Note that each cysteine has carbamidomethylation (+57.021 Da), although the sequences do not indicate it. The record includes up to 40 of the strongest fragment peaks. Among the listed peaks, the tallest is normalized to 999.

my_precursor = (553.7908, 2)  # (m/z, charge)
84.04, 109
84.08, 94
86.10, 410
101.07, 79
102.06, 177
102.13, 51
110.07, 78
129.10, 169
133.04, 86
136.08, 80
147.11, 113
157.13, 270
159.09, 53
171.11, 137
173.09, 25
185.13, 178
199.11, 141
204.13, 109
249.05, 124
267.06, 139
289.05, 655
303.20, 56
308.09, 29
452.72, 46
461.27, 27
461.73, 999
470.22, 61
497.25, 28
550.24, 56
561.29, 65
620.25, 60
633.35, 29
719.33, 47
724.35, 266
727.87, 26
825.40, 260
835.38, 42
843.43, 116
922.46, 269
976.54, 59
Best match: LAPTYEEVGK
Confidence: confident
Formula: C50H79N11O17
Error: +1.4 ppm
Matched intensity: 68%
Backbone bonds with an ion: 8 of 9
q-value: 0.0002
Matched peaks: y1 +K = 147.11; y2 +G = 204.13; y3 +V = 303.20; y5 +EE = 561.29; y6 +Y = 724.35; y7 +T = 825.40; y8 +P = 922.46; y8++ = 461.73; y9++ +A = 497.25; b2 +LA = 185.13; y1-H2O = 129.10; y8-H2O++ = 452.72; a2 = 157.13; int. PT-CO = 171.11; int. PT = 199.11; imm. E-H2O = 84.04; imm. K-NH3 = 84.08; imm. L/I = 86.10; imm. E = 102.06; imm. Y = 136.08

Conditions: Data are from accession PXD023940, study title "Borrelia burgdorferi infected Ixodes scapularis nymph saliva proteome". Saliva collected into 2% pilocarpine-PBS; about 2 µg protein digested in-solution with trypsin in 2 M urea, reduced with TCEP, alkylated with iodoacetamide; nanoflow LC-MS/MS on a Q Exactive; spectral counting (NSAF). Experimental condition: organism: Ixodes scapularis; material: saliva. Cleavage enzyme: trypsin. Instrument used: Q Exactive.